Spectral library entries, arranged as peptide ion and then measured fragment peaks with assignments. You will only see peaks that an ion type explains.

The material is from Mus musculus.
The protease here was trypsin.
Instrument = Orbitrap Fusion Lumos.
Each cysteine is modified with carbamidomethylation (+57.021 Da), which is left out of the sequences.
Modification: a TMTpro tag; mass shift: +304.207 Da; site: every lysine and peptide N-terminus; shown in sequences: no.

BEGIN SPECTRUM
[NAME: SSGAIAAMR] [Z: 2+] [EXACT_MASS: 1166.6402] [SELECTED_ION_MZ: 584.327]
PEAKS
m=112.087 i=12 (Imm-R-NH3)
m=157.108 i=7 (y1-H2O)
m=158.092 i=39 (y1-NH3)
m=175.118 i=100 (y1)
m=198.087 i=8 (int(SGA-H2O))
m=216.097 i=9 (int(SGA))
m=289.134 i=30 (y2-NH3)
m=305.214 i=34 (whole tag)
m=306.159 i=11 (y2)
m=313.186 i=6 (int(GAIA))
m=360.169 i=11 (y3-NH3)
m=364.250 i=7 (a1)
m=377.196 i=9 (y3)
m=392.246 i=16 (b1)
m=431.206 i=8 (y4-NH3)
m=448.232 i=12 (y4)
m=536.300 i=22 (b3)
m=579.341 i=8 (a4)
m=607.336 i=74 (b4)
m=632.353 i=5 (y6)
m=689.375 i=12 (y7)
m=720.419 i=21 (b5)
m=776.406 i=9 (y8)
m=791.456 i=18 (b6)
m=862.493 i=9 (b7)
END SPECTRUM
Conf.: very strong